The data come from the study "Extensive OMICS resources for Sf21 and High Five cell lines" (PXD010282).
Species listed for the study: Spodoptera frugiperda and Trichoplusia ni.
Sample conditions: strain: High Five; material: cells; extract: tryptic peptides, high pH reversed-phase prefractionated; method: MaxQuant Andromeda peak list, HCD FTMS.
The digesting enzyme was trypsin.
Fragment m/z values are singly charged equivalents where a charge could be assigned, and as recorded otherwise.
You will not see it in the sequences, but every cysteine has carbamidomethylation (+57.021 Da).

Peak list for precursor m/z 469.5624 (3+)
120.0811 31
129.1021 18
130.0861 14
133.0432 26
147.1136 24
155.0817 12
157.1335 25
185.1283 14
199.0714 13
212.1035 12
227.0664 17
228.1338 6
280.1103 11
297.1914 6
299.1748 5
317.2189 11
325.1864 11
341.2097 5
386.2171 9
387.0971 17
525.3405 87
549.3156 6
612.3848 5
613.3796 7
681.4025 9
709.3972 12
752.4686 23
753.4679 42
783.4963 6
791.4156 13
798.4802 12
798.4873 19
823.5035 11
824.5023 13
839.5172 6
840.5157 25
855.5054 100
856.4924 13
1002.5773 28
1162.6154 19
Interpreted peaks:
m/z 147.1136: y1+ +K
m/z 317.2189: y3+ +GI
m/z 798.4802: y7+
m/z 855.5054: y8+ +G
m/z 1002.5773: y9+ +F
m/z 1162.6154: y10+ +C
m/z 129.1021: y1-H2O+
m/z 130.0861: y1-NH3+
m/z 227.0664: b2-H2O+
m/z 387.0971: b3-H2O+
m/z 120.0811: Imm-F
m/z 133.0432: Imm-C(cam)
Putative peptide: EDCFGPIRDGIK - 0.99
Mods: only the fixed ones | Chemical formula: C60H95N17O20S | Backbone bonds with an ion: 6 of 11 | Measured neutral mass: 1405.665 Da